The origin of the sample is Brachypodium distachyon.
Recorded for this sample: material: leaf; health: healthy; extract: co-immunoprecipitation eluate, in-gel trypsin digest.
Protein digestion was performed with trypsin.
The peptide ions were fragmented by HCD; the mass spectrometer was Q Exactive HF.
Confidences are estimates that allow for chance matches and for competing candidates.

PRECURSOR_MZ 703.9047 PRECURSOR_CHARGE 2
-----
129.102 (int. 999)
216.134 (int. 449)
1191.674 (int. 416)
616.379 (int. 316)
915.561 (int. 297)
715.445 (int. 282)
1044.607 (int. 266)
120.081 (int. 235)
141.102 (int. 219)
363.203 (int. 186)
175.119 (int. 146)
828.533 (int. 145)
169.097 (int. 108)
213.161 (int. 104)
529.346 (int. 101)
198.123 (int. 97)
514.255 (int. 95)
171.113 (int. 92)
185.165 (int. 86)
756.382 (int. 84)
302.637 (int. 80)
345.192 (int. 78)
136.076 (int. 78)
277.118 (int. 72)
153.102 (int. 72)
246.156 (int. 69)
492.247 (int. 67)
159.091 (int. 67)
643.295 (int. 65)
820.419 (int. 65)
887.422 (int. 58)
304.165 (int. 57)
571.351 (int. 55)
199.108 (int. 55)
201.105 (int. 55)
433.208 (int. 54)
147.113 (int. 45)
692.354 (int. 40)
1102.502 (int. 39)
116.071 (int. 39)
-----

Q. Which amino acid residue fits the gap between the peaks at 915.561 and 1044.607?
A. Gap 129.046: glutamate (E), residue mass 129.043.

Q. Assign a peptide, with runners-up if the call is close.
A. SKFESLVSGLIAR (confidence 0.99)

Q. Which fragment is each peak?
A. 175.119: y(1), 246.156: y(2), 529.346: y(5), 616.379: y(6), 715.445: y(7), 828.533: y(8), 915.561: y(9), 1044.607: y(10), 1191.674: y(11), 216.134: b(2), 363.203: b(3), 492.247: b(4), 198.123: b(2)-H2O, 199.108: b(2)-NH3, 345.192: b(3)-H2O, 171.113: internal-GL, 185.165: internal-LV-CO, 213.161: internal-LV, 277.118: internal-FE, 120.081: Imm-F
Likely co-fragmented peptide: APPMQFSGKFDAGFTESQMLEHMAR [z=4] - 169.097: b(2), 514.255: y(4), 643.295: y(5), 756.382: y(6), 887.422: y(7)